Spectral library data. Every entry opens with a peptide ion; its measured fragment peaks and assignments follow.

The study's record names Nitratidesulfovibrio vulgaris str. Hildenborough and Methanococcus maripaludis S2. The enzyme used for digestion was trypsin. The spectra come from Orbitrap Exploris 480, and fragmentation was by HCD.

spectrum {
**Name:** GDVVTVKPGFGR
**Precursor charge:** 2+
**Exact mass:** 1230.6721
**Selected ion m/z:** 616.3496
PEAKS
110.0717, Intensität 118
120.0812, Intensität 263 = Imm-F
129.1028, Intensität 367
155.0821, Intensität 148
157.1342, Intensität 389
172.1088, Intensität 158
175.1196, Intensität 154 = y1+
182.0932, Intensität 147
185.1294, Intensität 196
187.0725, Intensität 177
187.1080, Intensität 172
200.1039, Intensität 134
272.1266, Intensität 212 = b3+
288.2044, Intensität 203
369.1418, Intensität 215
440.2162, Intensität 129
444.2609, Intensität 242
524.7967, Intensität 538
525.3118, Intensität 135
533.2856, Intensität 384 = y5+
543.3292, Intensität 227
607.3236, Intensität 510
607.8282, Intensität 619 = prec-NH3++
661.3818, Intensität 220 = y6+
671.4257, Intensität 235
690.3969, Intensität 152
703.4026, Intensität 179
747.4180, Intensität 1000
760.4525, Intensität 158 = y7+
846.4866, Intensität 119
861.4982, Intensität 354 = y8+
872.3773, Intensität 171
876.5030, Intensität 245
903.5099, Intensität 335
947.5388, Intensität 237
960.5565, Intensität 115
962.3880, Intensität 125
1019.4493, Intensität 217
1032.5531, Intensität 393
1048.5867, Intensität 559
}
Confidence: near certain

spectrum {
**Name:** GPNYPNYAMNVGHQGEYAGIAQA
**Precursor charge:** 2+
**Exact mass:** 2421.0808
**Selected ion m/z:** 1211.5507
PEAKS
127.0870, Intensität 125 = a2+
200.1034, Intensität 417 = y2-H2O+
201.0870, Intensität 137 = y2-NH3+
212.1031, Intensität 220 = int. PN
218.1141, Intensität 206 = y2+
269.1250, Intensität 531 = b3+
289.1509, Intensität 193 = y3+
375.1671, Intensität 216 = int. PNY
387.1671, Intensität 187
404.1938, Intensität 1000 = a4+
415.1621, Intensität 150 = b4-NH3+
432.1885, Intensität 487 = b4+
643.2859, Intensität 104 = b6+
789.3257, Intensität 123 = b7-NH3+
790.3533, Intensität 152
795.3468, Intensität 135
806.3512, Intensität 156 = b7+
877.3805, Intensität 153 = b8+
913.4170, Intensität 112
982.9280, Intensität 110
984.4503, Intensität 138
996.4610, Intensität 105
1010.9417, Intensität 125 = b19++
1011.4359, Intensität 206 = b19++ isotope
1053.4827, Intensität 119
1053.9806, Intensität 197
1059.4666, Intensität 107
1067.4869, Intensität 121 = b20++
1103.4995, Intensität 155
1112.4993, Intensität 149
1144.5300, Intensität 119 = y11+
1167.5325, Intensität 129
1201.5640, Intensität 288 = y12+
1203.5397, Intensität 166 = b11-H2O+
1300.6200, Intensität 105 = y13+
1414.6692, Intensität 138 = y14+
1415.6469, Intensität 155
1545.6974, Intensität 102 = y15+
1616.7568, Intensität 119 = y16+
1990.9143, Intensität 165 = y19+
}
Confidence: near certain